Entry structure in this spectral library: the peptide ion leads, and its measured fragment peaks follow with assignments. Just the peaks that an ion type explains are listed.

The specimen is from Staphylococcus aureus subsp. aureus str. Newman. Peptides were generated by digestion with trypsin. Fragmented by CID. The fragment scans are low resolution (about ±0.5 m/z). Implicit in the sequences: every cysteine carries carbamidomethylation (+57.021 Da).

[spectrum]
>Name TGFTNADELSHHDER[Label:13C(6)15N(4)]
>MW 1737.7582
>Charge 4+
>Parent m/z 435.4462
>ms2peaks
314.22 0.11 y2
395.80 0.22 y6²⁺
407.06 0.16 b4 or y10³⁺
452.34 0.30 y7²⁺
478.79 0.25 y12³⁺
503.39 0.07 b5-H2O
516.97 0.43 y8²⁺
527.85 1.00 y13³⁺
546.72 0.37 y14³⁺
565.46 0.06 y9-H2O²⁺
574.48 0.60 y9²⁺
609.98 0.21 y10²⁺
667.02 0.20 y11²⁺
717.59 0.11 y12²⁺
Posterior probability: 99%

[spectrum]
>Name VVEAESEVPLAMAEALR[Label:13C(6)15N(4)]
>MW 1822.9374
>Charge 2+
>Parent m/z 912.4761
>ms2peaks
498.45 0.04 y4
528.38 0.04 b5
569.45 0.03 y5
597.42 0.04 b6-H2O
615.42 0.03 b6
700.48 0.06 y6
726.37 0.05 b7-H2O
744.34 0.15 b7
771.56 0.05 y7
815.55 0.03 a8
825.46 0.13 b8-H2O
843.45 0.32 b8
981.64 1.00 y9
1080.73 0.24 y10
1124.79 0.04 b11
1209.68 0.08 y11
1296.85 0.11 y12
1425.78 0.03 y13
Posterior probability: 99%

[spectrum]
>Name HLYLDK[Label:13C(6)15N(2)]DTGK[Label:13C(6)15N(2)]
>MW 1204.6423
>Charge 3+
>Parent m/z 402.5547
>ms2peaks
137.12 0.17 y1-H2O
223.14 0.08 a2
251.15 0.26 b2
313.24 0.57 y3
340.31 0.08 y6²⁺
380.84 0.13 b6-H2O²⁺
414.29 0.17 b3
428.29 0.31 y4
447.30 1.00 b7²⁺
478.25 0.25 y8²⁺
488.93 0.21 b8-H2O²⁺
517.46 0.16 b9-H2O²⁺
526.43 0.25 b9²⁺
535.07 0.74 y9²⁺
564.42 0.08 y5
642.40 0.31 b5
643.41 0.15 b5 M+1
679.48 0.10 y6
Posterior probability: 99%

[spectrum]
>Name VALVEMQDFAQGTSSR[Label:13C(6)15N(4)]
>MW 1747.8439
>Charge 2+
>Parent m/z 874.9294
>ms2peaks
284.12 0.15 b3
359.12 0.20 y3
494.36 0.14 b5-H2O
512.34 0.15 b5
517.35 0.92 y5
643.37 0.24 b6
645.36 0.97 y6
716.45 0.96 y7
733.48 0.23 y13²⁺
771.44 0.33 b7
781.03 0.16 y14-H2O²⁺
790.03 0.29 y14²⁺
863.51 0.59 y8
865.82 0.26 precursor-H2O²⁺
978.61 1.00 y9
1033.59 0.36 b9
1088.55 0.13 y10-H2O
1104.51 0.56 b10
1105.59 0.15 b10 M+1
1106.60 0.65 y10
1232.63 0.66 b11
1237.71 0.77 y11
1289.67 0.22 b12
1366.64 0.89 y12
1372.67 0.17 b13-H2O
1390.76 0.39 b13
1465.86 0.14 y13
Posterior probability: 99%